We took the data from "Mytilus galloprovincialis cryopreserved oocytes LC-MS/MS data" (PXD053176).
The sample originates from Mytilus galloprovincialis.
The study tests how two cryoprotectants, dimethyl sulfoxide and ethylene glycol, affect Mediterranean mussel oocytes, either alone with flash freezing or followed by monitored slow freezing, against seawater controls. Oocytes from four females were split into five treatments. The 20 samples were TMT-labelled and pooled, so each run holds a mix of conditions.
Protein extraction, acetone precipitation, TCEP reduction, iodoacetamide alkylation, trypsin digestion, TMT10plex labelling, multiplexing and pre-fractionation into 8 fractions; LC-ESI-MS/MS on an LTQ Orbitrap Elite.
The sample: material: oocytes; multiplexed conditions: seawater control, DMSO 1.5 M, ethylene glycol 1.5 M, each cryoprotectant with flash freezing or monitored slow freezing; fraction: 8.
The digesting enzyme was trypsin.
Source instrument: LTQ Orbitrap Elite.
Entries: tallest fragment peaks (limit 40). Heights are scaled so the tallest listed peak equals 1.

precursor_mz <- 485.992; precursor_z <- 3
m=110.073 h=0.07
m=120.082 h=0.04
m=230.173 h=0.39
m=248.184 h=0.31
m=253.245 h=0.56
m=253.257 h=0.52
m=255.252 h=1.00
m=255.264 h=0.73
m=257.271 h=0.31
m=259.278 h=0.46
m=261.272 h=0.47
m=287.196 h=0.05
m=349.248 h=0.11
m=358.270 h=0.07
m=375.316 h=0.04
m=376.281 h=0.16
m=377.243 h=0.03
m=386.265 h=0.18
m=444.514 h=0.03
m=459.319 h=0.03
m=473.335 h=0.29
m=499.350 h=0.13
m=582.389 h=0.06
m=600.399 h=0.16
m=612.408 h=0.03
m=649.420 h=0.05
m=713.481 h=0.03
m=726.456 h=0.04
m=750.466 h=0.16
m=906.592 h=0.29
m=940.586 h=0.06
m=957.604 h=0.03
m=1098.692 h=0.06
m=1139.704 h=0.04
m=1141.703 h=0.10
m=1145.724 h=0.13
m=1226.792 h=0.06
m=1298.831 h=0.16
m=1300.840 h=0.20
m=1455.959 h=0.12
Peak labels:
376.281,y1
473.335,y2
287.196,b1
386.265,b2
499.350,b3
600.399,b4
713.481,b5
612.408,y3-NH3
726.456,y4-NH3
940.586,y6-NH3
582.389,b4-H2O
358.270,a2
1455.959,p
230.173,cleaved tag
Candidates:
#1 [+229.1629]-GVITLNRPK[+229.1629] - strong
Molecular formula: C60[13C]8H120N16[15N]2O16 | Intensity explained: 23% | Backbone bonds with an ion: 7 of 8 | Protein match: 3-hydroxyisobutyryl-CoA hydrolase, mitochondrial (MGAL_10B003007, A0A8B6DLS0) | Residues: 50-58